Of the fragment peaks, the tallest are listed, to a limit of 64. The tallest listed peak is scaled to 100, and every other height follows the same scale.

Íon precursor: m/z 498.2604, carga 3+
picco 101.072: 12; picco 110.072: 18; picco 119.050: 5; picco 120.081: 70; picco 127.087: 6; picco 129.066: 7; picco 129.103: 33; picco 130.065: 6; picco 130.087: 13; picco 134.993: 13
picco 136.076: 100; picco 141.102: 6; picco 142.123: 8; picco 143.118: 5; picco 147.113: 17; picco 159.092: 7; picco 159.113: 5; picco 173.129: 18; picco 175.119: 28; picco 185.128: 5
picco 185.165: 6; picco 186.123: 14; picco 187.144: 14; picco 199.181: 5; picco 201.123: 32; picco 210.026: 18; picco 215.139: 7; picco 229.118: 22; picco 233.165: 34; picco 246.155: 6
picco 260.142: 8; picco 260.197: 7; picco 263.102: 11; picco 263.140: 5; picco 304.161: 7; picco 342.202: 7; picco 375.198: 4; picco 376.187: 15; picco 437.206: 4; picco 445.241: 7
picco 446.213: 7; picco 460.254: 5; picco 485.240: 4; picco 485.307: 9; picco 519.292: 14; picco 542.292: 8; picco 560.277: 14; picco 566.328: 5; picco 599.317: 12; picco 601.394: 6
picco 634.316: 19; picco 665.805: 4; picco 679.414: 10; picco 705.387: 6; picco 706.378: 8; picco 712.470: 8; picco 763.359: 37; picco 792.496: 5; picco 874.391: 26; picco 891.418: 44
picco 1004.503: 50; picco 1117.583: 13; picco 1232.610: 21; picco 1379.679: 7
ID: LFDLLQEDSKER
Estimated probability: 0.99
Elemental formula: C65H105N17O23
Monoisotopic mass: 1491.7569 Da
Mass error: +1.6 ppm
From protein: EF-hand domain-containing protein (Tb03.28C22.730, Q57WB3)
Protein positions: 36-47
Protein's organism: Trypanosoma brucei
Measured neutral mass: 1491.759 Da
Order taken from the database: S9-K10
Annotation:
175.119: y1
304.161: y2
519.292: y4
634.316: y5
763.359: y6
891.418: y7
446.213: y7^2
1004.503: y8
1117.583: y9
1232.610: y10
1379.679: y11
376.187: b3
874.391: y7-NH3
437.206: y7-H2O^2
233.165: a2
201.123: int DL-CO
229.118: int DL
263.102: int FD
342.202: int DLL
101.072: imm(Q)
120.081: imm(F)

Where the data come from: Organism(s): Trypanosoma brucei. Recorded for this sample: material: cells; time: bloodstream form. Cleaved with trypsin. The mass spectrometer used for acquisition was Q Exactive. Fragment m/z values are singly charged equivalents where a charge could be assigned, and as recorded otherwise.